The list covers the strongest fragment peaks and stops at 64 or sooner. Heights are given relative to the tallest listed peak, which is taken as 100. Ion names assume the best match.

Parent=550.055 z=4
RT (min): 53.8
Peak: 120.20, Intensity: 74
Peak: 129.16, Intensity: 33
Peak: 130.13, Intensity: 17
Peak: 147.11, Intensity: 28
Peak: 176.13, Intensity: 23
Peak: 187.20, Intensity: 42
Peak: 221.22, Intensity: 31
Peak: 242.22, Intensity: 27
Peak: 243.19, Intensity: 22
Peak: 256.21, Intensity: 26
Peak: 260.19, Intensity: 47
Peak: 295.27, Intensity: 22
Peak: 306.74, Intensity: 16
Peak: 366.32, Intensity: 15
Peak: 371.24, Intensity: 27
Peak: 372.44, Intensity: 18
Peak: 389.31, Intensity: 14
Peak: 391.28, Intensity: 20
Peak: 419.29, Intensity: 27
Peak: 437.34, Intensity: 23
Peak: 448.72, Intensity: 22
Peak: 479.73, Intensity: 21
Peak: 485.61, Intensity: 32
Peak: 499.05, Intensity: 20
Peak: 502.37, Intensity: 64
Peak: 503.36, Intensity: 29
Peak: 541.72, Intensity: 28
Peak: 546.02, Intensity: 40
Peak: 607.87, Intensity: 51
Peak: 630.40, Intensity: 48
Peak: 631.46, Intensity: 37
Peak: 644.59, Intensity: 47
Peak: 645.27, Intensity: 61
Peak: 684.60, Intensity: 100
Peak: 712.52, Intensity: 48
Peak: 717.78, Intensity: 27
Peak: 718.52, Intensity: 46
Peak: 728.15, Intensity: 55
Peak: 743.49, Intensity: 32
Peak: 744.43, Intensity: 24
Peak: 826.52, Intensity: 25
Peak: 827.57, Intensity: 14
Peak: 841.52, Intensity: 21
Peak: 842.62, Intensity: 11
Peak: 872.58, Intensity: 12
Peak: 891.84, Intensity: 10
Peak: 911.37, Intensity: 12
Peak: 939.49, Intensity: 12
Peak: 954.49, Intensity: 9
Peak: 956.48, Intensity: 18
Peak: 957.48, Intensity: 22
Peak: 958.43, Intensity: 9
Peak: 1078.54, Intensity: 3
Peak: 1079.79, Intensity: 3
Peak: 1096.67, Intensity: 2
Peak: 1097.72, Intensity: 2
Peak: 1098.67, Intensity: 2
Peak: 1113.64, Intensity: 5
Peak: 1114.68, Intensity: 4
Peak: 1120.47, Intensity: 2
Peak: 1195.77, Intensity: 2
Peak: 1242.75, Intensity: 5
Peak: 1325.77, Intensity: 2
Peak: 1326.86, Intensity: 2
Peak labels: 147.11 y1 +K; 260.19 y2 +L; 389.31 y3 +E; 502.37 y4 +L; 630.40 y5 +Q; 743.49 y6 +I; 1113.64 y9 +ELQ; 911.37 y15²⁺; 956.48 b8; 728.15 b12²⁺; 485.61 b12³⁺; 129.16 y1-H2O; 242.22 y2-H2O; 371.24 y3-H2O; 1096.67 y9-NH3; 939.49 b8-NH3; 221.22 a2; 120.20 F immonium; 503.36 y4+i; 1114.68 y9+i
Leading candidate: FTQHQNTVKELQIQLELK
Chance of being right: 0.99
Molecular formula: C98H161N27O30; Species: Homo sapiens; Measured neutral mass: 2196.191 Da; Order taken from the database: F1-Q3, H4-V8, E10-Q12

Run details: The sample material stems from Homo sapiens. Sample details: strain: MDA-MB-231; material: cell lysate; treatment: plated on fibrillar type I collagen; time: 90 min on collagen; extract: anti-GFP immunoprecipitation (GFP-Trap), on-bead digest. Proteins were digested with trypsin. Acquired on Orbitrap Fusion with HCD. Fragment masses are of low resolution, good to about 0.5 m/z.